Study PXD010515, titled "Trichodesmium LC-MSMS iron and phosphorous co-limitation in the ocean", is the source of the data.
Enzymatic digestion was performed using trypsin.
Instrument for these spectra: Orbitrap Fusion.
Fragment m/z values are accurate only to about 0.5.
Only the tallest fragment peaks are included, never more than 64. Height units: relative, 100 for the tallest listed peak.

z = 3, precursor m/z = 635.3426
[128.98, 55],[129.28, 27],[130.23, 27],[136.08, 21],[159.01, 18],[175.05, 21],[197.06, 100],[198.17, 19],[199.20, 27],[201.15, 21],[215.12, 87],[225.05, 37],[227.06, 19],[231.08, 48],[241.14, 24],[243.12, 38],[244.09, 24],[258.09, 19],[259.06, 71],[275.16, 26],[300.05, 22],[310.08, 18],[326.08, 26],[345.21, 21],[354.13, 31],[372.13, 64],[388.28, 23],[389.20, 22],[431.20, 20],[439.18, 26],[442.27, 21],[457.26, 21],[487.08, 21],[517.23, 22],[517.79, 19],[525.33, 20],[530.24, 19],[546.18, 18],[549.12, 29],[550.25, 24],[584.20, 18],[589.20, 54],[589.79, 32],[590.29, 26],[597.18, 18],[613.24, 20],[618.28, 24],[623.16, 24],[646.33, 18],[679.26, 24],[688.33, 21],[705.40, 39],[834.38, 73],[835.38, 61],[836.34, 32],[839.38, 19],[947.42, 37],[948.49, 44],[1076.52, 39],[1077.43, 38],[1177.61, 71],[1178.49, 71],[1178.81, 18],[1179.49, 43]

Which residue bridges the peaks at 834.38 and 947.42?
The gap amounts to 113.04; the matching residue is leucine or isoleucine (L/I) at residue mass 113.08.

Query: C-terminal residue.
That is lysine (K).

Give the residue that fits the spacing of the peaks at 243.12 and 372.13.
The distance between the peaks is 129.01, which fits the residue mass of glutamate (E), 129.04.

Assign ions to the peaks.
275.16	y2 +KK
388.28	y3 +I
517.23	y4 +E
618.28	y5 +T
705.40	y6 +S
834.38	y7 +E
947.42	y8 +L
1076.52	y9 +E
1177.61	y10 +T
589.20	y10++
646.33	y11++ +I
431.20	y11+++
243.12	b2 +EI
372.13	b3 +E
128.98	y1-H2O
688.33	y6-NH3
225.05	b2-H2O
354.13	b3-H2O
215.12	a2

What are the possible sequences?
EIEELITELESTEIKK
P(correct): 0.99

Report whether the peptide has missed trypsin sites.
1 (after K15).

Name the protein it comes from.
Uncharacterized protein (Tery_3160, Q10ZN6), residues 97 to 112.

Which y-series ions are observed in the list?
y2, y3, y4, y5, y6, y7, y8, y9, y10 and y11.

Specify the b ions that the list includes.
b2 and b3.